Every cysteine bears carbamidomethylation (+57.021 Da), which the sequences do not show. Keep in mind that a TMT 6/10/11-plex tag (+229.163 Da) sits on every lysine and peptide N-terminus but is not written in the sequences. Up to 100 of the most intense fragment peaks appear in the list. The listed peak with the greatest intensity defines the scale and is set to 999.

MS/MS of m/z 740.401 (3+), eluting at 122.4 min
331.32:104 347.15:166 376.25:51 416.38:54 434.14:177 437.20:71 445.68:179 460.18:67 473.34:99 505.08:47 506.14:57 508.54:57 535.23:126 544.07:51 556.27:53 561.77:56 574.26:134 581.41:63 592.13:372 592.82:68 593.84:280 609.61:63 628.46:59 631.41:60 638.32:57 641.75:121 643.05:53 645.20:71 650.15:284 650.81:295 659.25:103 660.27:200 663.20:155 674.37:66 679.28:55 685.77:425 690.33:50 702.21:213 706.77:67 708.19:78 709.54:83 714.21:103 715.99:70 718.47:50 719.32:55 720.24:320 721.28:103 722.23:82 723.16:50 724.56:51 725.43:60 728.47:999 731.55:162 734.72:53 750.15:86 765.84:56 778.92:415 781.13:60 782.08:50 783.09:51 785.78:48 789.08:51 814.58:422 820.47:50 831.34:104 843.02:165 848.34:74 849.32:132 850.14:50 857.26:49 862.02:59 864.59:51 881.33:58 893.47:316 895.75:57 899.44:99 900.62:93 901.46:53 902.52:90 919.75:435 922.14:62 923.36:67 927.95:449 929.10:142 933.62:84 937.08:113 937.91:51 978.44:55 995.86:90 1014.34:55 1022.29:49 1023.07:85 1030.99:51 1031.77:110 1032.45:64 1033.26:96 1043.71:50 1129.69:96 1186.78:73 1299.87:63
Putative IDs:
- LAFTGEAPLGLAEGAGTSTAR (0.99)
Chemical formula: C94[13C]4H160N25[15N]O32
Share of listed intensity explained: 39%
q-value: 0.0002
Protein's organism: Paratrimastix pyriformis
Measured neutral mass: 2218.181 Da
Order not shown by the fragments: L1-G5, A7-L9, G10-A12, T19-A20
Peak assignments: 347.15 -> y3, 434.14 -> y4, 535.23 -> y5, 574.26 -> y6-H2O, 592.13 -> y6, 650.81 -> y14²⁺ or b11²⁺, 663.20 -> y7, 685.77 -> b12²⁺, 719.32 -> b5, 720.24 -> y8, 721.28 -> y8 isotope, 778.92 -> b14²⁺, 814.58 -> b15²⁺, 831.34 -> y9-H2O, 843.02 -> b16²⁺, 848.34 -> b6, 849.32 -> y9, 850.14 -> y9 isotope, 893.47 -> b17²⁺, 927.95 -> b18-H2O²⁺, 937.08 -> b18²⁺, 1023.07 -> b20²⁺, 1129.69 -> b9

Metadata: The analysed material came from Paratrimastix pyriformis. Experimental condition: material: cells; tmt channels: differential centrifugation subcellular fractions (LOPIT). Enzyme used for proteolysis: trypsin. These are CID spectra acquired on Orbitrap Fusion. Low-resolution MS/MS; allow 0.5 m/z on fragment masses.